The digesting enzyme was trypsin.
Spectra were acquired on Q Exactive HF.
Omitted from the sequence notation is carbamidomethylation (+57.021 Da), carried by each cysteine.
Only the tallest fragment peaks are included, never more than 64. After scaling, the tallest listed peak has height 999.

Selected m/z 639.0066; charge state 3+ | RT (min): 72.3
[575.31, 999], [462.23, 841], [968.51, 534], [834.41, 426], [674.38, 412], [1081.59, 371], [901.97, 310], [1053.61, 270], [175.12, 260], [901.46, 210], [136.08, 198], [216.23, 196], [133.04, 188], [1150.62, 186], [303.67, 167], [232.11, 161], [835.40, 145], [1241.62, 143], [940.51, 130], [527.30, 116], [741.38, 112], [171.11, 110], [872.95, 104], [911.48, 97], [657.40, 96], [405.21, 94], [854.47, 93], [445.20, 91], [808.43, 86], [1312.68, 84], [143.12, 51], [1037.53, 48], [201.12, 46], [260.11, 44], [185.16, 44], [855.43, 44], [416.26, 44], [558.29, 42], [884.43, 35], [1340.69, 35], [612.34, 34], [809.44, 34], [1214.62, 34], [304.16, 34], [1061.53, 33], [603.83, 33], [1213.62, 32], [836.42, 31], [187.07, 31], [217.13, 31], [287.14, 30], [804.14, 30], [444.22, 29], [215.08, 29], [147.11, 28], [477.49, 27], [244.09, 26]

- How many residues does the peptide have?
  It contains 18 residues.

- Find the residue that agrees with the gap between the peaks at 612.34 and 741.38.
  The step is 129.04; glutamate (E) has residue mass 129.04 and matches it.

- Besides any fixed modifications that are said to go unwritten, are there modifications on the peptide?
  None.

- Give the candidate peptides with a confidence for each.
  {"LGEGVRELGGLCVIGTER": "99%"}

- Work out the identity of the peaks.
  m/z 133.04: immonium C(cam)
m/z 143.12: a2
m/z 171.11: b2
m/z 175.12: y1
m/z 187.07: int GE
m/z 232.11: int CV-CO
m/z 244.09: int GEG
m/z 260.11: int CV
m/z 287.14: y2-NH3
m/z 304.16: y2
m/z 405.21: y3
m/z 444.22: y4-H2O
m/z 445.20: y4-NH3
m/z 462.23: y4
m/z 558.29: y5-NH3
m/z 575.31: y5
m/z 612.34: b6
m/z 674.38: y6
m/z 741.38: b7
m/z 808.43: y15++
m/z 834.41: y7
m/z 854.47: b8
m/z 872.95: y16++
m/z 901.46: y17++
m/z 901.97: y17++ 13C
m/z 911.48: b9
m/z 940.51: a10
m/z 968.51: b10
m/z 1053.61: a11
m/z 1061.53: y10
m/z 1081.59: b11
m/z 1241.62: b12
m/z 1340.69: b13

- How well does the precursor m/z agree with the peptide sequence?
  The theoretical value, m/z 639.0070, yields a relative error of -0.7 ppm.